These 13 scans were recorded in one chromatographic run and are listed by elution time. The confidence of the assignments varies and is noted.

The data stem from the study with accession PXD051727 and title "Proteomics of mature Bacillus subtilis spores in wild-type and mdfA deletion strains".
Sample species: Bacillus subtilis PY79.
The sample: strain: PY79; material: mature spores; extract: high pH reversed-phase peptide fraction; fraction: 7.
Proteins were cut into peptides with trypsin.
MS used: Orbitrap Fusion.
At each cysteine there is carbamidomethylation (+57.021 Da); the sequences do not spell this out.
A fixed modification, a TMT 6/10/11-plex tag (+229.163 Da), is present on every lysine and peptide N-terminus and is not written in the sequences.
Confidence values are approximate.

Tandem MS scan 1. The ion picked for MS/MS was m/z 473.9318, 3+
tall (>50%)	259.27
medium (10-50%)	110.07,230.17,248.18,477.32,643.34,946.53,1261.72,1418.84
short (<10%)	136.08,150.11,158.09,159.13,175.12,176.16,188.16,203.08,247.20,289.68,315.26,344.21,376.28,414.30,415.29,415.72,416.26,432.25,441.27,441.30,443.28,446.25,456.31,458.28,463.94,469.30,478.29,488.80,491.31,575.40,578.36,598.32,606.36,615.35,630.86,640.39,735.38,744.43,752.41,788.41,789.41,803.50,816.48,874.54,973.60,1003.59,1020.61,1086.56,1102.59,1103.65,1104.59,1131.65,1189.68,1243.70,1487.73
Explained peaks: y1 +K at 376.28, y2 +T at 477.32, y3 +Y at 640.39, y5++ +NH at 446.25, b1 +W(ox) at 432.25, b3 +PN at 643.34, a3 at 615.35, immonium H at 110.07, immonium Y at 136.08, intact tag at 230.17
Interpretation: W(ox)PNHYTK (75%)

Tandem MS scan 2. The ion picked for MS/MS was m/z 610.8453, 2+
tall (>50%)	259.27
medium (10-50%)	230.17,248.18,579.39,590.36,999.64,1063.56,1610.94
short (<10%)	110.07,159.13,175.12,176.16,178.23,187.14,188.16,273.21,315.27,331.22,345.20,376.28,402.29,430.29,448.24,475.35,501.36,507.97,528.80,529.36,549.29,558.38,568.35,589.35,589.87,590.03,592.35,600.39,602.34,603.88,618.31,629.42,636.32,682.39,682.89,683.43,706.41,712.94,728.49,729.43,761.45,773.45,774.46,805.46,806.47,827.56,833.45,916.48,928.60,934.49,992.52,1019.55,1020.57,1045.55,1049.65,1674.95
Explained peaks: y1 +R at 175.12, y7 at 773.45, b1 +W(diox) at 448.24, b2 +T at 549.29, b3 +S at 636.32, y5-NH3 at 568.35, b3-H2O at 618.31, intact tag at 230.17
Interpretation: W(diox)TSPVTIR (40%)

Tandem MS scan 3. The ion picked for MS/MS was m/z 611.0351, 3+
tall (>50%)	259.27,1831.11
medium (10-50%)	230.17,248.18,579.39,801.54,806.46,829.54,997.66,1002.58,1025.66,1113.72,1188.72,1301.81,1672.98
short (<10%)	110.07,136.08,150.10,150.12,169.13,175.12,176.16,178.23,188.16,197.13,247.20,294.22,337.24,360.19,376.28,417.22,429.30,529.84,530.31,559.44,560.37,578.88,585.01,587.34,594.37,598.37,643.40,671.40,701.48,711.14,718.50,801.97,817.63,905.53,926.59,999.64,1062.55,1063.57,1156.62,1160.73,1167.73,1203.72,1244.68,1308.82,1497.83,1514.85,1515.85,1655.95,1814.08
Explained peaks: y1 +R at 175.12, y3 +QN at 417.22, y4 +I at 530.31, y5 +L at 643.40, y6 +Y at 806.46, y7 +V at 905.53, y8 +P at 1002.58, y11 +GGQ at 1244.68, b1++ +K at 294.22, b3 +GG at 701.48, b4 +Q at 829.54, b5 +P at 926.59, b6 +V at 1025.66, b7 +Y at 1188.72, b8 +L at 1301.81, a1 at 559.44, a4 at 801.54, a6 at 997.66, a7 at 1160.73, p at 1831.11, internal PVY at 360.19, immonium Y at 136.08, intact tag at 230.17
Interpretation: KGGQPVYLIQNR (75%)

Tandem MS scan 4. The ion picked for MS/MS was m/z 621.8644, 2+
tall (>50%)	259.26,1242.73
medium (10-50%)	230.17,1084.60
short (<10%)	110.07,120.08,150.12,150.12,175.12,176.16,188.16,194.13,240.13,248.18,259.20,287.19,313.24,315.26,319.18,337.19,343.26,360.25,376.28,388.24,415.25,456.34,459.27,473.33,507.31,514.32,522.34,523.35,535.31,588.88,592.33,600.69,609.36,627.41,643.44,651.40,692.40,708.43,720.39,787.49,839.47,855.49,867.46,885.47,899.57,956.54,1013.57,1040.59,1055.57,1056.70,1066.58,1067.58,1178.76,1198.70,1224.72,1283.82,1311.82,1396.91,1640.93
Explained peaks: y1 +K at 376.28, y2 +F at 523.35, y3 +Q at 651.40, y4 +G at 708.43, y5 +F at 855.49, y6 +T at 956.54, b1 +G at 287.19, b2 +T at 388.24, b3 +F at 535.31, b4 +G at 592.33, b5 +Q at 720.39, b6 +F at 867.46, a1 at 259.20, a2 at 360.25, a3 at 507.31, a5 at 692.40, a6 at 839.47, p at 1242.73, immonium F at 120.08, intact tag at 230.17
Interpretation: GTFGQFK (90%)

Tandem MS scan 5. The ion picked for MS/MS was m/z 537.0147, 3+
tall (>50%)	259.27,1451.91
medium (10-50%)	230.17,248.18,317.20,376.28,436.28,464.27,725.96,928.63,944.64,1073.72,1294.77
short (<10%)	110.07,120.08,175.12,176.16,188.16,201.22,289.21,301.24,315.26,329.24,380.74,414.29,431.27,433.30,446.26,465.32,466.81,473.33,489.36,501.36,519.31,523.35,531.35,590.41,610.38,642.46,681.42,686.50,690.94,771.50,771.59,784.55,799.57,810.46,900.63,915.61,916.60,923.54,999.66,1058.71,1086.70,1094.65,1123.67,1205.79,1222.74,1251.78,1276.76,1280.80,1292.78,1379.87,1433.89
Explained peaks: y1 +K at 376.28, y2 +F at 523.35, y3 +S at 610.38, y4 +A at 681.42, y5 +E at 810.46, y6 +L at 923.54, y7 +K at 1280.80, b1 +V at 329.24, b2 +K at 686.50, b4 +LE at 928.63, b5 +A at 999.66, b6 +S at 1086.70, a1 at 301.24, a3 at 771.59, a4 at 900.63, p-NH3+++ at 531.35, immonium F at 120.08, intact tag at 230.17
Interpretation: VKLEASFK (99%)

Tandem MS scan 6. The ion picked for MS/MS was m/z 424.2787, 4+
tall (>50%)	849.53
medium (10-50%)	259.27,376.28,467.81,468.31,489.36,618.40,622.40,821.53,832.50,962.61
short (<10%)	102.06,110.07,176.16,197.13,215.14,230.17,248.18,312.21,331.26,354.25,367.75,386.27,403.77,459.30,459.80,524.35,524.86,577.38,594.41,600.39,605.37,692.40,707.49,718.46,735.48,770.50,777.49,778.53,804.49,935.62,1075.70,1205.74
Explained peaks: y1 +K at 376.28, y2 +I at 489.36, y3 +E at 618.40, b1 +R at 386.27, b3 +VH at 622.40, b4 +I at 735.48, b5 +N at 849.53, b6 +I at 962.61, b7 +L at 1075.70, y3-H2O at 600.39, b2-NH3 at 468.31, b3-NH3 at 605.37, b4-NH3 at 718.46, b5-NH3 at 832.50, a3 at 594.41, a4 at 707.49, a5 at 821.53, immonium E at 102.06, immonium H at 110.07, intact tag at 230.17
Interpretation: RVHINILEIK with an M+1 precursor (99%)

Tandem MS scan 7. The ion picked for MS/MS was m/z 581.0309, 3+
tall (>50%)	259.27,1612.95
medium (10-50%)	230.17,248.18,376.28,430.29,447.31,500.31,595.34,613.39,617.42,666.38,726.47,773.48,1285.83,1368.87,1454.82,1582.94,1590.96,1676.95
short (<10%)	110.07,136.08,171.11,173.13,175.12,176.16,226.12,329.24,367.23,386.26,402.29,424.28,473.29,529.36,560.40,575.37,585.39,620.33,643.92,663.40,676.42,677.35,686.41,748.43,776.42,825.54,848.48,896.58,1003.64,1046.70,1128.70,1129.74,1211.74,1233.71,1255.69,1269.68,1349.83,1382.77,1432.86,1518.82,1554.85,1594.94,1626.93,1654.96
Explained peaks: y1 +K at 376.28, y2 +A at 447.31, y3 +Q at 575.37, y4 +T at 676.42, y5 +P at 773.48, b1 +V at 329.24, b2 +G at 386.26, b3 +N at 500.31, b4 +I at 613.39, b5 +I at 726.47, b6 +V at 825.54, b7 +A at 896.58, y2-NH3 at 430.29, a4 at 585.39, intact tag at 230.17
Interpretation: VGNIIVAAPTQAK with an M+1 precursor (99%)

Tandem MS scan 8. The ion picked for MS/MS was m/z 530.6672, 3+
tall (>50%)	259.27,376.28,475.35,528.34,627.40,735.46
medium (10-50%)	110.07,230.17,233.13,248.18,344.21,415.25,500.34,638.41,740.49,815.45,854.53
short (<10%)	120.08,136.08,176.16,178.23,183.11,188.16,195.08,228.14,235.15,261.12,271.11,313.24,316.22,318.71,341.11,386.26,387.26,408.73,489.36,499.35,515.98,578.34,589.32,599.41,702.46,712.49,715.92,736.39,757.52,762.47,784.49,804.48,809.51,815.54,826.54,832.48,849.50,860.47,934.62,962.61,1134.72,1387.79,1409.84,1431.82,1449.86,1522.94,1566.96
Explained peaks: y1 +K at 376.28, y2 +V at 475.35, y3 +Y at 638.41, y4 +P at 735.46, y5 +N at 849.50, b1 +N at 344.21, b2 +A at 415.25, b3 +L at 528.34, b4 +V at 627.40, b5 +L at 740.49, b6 +N at 854.53, y5-NH3 at 832.48, a1 at 316.22, a2 at 387.26, a3 at 500.34, a4 at 599.41, a5 at 712.49, a6 at 826.54, internal LN at 228.14, internal PY-CO at 233.13, internal PY at 261.12, immonium Y at 136.08, intact tag at 230.17
Interpretation: NALVLNPYVK with an M+1 precursor (99%)

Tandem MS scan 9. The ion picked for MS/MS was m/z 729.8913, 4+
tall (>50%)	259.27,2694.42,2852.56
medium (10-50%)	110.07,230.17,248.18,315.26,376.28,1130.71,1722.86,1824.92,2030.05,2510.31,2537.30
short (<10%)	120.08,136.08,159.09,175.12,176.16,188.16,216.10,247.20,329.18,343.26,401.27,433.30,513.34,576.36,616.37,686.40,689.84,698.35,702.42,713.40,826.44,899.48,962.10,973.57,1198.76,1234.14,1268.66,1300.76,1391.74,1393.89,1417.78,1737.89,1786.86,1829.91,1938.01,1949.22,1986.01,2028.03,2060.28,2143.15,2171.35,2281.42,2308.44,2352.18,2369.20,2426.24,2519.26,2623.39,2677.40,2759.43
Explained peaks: y1 +K at 376.28, y5 at 1130.71, y10 at 1737.89, y11 +S at 1824.92, y12 +L at 1938.01, b1 +I at 343.26, b14 at 1786.86, y18-CH4SO at 2510.31, b14-CH4SO at 1722.86, a1 at 315.26, immonium F at 120.08, immonium Y at 136.08, intact tag at 230.17
Interpretation: IM(ox)LGTFALSSGYYDAYYKK with a sodium ion in place of a proton (+21.982 Da); the site is not settled (40%)

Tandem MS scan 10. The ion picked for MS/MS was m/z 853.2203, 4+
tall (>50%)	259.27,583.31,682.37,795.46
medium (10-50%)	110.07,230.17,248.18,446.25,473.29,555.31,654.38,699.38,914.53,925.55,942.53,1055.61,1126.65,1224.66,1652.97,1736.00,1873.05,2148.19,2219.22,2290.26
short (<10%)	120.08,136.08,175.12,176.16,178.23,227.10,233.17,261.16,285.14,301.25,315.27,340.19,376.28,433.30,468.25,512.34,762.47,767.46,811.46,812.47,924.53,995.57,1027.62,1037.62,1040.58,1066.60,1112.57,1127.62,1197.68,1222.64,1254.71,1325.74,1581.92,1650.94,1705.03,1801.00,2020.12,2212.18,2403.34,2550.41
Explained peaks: y1 +R at 175.12, y4 +LQG at 473.29, y6 +PE at 699.38, y7 +I at 812.47, y8 +L at 925.55, y9 +D at 1040.58, y11 +PS at 1224.66, y12 +K at 1581.92, y13 +A at 1652.97, y18 at 2212.18, b2 +TD at 446.25, b3 +H at 583.31, b4 +V at 682.37, b5 +L at 795.46, b6 +F at 942.53, b7 +I at 1055.61, b8 +A at 1126.65, b9 +A at 1197.68, b10 +G at 1254.71, b11 +A at 1325.74, y14-CH4SO at 1736.00, y15-CH4SO at 1873.05, y16-CH4SO at 2020.12, y18-CH4SO at 2148.19, y19-CH4SO at 2219.22, y20-CH4SO at 2290.26, y21-CH4SO at 2403.34, y22-CH4SO at 2550.41, a3 at 555.31, a4 at 654.38, a5 at 767.46, a6 at 914.53, a7 at 1027.62, internal PE at 227.10, internal LF-CO at 233.17, internal LF at 261.16, internal FH at 285.14, internal IPE at 340.19, internal PELQ at 468.25, immonium H at 110.07, immonium F at 120.08, intact tag at 230.17
Interpretation: TDHVLFIAAGAFHM(ox)AKPSDLIPELQGR with an M+1 precursor (95%)

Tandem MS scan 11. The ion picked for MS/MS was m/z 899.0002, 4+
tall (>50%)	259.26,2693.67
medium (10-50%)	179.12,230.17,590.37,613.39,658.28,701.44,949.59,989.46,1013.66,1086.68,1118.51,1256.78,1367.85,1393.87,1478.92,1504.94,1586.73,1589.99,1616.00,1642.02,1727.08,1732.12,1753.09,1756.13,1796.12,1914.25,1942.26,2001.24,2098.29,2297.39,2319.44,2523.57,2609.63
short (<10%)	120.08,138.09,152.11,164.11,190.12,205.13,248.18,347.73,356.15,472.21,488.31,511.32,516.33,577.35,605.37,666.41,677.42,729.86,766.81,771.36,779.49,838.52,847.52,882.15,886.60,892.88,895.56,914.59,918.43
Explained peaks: y3 +HCR at 472.21, y5 +GE at 658.28, y6 +I at 771.36, y7 +F at 918.43, y8 +A at 989.46, y9 +E at 1118.51, y13 at 1586.73, b9 at 1796.12, b4-CH4SO at 914.59, b5-CH4SO at 1013.66, b9-CH4SO at 1732.12, b11-CH4SO at 1942.26, b14-CH4SO at 2297.39, immonium F at 120.08, intact tag at 230.17
Interpretation: M(ox)KPFVFITKPIPEEIEAFIGEHCR with an M+1 precursor (85%)

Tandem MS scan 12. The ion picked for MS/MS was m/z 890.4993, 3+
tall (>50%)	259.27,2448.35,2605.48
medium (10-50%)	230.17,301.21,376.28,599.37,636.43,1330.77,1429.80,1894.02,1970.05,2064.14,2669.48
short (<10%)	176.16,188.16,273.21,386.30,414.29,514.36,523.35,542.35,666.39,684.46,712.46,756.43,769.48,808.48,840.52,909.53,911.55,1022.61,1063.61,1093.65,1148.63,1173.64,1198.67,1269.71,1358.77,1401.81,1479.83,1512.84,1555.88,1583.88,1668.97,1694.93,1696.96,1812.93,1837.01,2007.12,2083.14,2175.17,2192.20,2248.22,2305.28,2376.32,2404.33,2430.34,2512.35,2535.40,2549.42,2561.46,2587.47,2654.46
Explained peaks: no ion series assigned
Interpretation: no reliable match

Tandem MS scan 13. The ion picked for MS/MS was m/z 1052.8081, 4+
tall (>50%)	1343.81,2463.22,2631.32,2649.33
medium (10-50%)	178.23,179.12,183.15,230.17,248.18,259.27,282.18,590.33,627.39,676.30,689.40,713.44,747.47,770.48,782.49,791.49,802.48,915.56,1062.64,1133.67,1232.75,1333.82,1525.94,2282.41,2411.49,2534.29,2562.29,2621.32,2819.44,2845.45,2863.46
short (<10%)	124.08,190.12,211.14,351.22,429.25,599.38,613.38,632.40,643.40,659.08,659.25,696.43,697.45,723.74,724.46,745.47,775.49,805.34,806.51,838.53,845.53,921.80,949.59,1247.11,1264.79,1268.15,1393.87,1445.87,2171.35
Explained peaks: y6 at 590.33, y7 +V at 689.40, y8 +I at 802.48, y9 +L at 915.56, y10 +F at 1062.64, y11 +A at 1133.67, y13 +PI at 1343.81, b4 at 676.30, b5 +E at 805.34, b20 at 2463.22, b21 +V at 2562.29, b22 +S at 2649.33, b24 +IT at 2863.46, y4-NH3 at 429.25, b22-H2O at 2631.32, b24-H2O at 2845.45, a21 at 2534.29, a22 at 2621.32, internal LP-CO at 183.15, internal LP at 211.14, internal PIA at 282.18, intact tag at 230.17
Interpretation: SEDDETREQKLPFGGGSGGGVSITPIAFLIVGSTGIR with an M+2 precursor (75%) / SEDDETREQ(deam)KLPFGGGSGGGVSITPIAFLIVGSTGIR with an M+1 precursor (15%)
A deamidated peptide is hard to tell from a heavier isotope of the unmodified one.